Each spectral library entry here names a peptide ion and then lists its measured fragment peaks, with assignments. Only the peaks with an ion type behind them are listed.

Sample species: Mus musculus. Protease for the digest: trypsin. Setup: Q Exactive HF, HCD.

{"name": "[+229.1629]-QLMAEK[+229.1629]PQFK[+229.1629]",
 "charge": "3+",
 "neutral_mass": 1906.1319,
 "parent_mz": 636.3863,
 "ms2": [[120.0811, 5, "imm. F"], [230.1703, 100, "cleaved tag"], [330.2330, 8, "a1"], [358.2278, 15, "b1"], [376.2749, 17, "y1"], [443.3188, 1, "a2"], [471.3127, 9, "b2"], [523.3437, 7, "y2"], [602.3536, 6, "b3"], [645.3959, 1, "a4"], [651.4046, 2, "y3"], [673.3895, 5, "b4"], [748.4550, 22, "y4"], [774.4367, 1, "a5"], [802.4335, 9, "b5"]]}
Probability correct: 99%

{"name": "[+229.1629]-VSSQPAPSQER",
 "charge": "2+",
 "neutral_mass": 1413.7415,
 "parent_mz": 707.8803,
 "ms2": [[141.1022, 3, "int PA-CO"], [157.0973, 3, "int PS-CO"], [158.0924, 14, "y1-NH3"], [169.0971, 4, "int PA"], [175.1190, 42, "y1"], [185.0923, 4, "int PS"], [216.0981, 5, "int SQ"], [230.1703, 100, "cleaved tag"], [287.1348, 4, "y2-NH3"], [295.1397, 9, "int SQP-H2O"], [301.2433, 23, "a1"], [304.1617, 4, "y2"], [313.1504, 8, "int SQP"], [329.2381, 22, "b1"], [416.2698, 11, "b2"], [442.1929, 7, "int PSQE"], [475.3077, 4, "a3"], [485.2923, 5, "b3-H2O"], [503.3024, 15, "b3"], [599.2780, 16, "y5-NH3"], [603.3666, 14, "a4"], [613.3510, 7, "b4-H2O"], [616.3044, 14, "y5"], [631.3619, 38, "b4"], [728.4143, 5, "b5"], [767.3665, 9, "y7-NH3"], [771.4559, 5, "a6"], [784.3947, 25, "y7"], [799.4517, 15, "b6"], [912.4540, 3, "y8"], [999.4821, 7, "y9"], [1086.5164, 21, "y10"]]}
Probability correct: 99%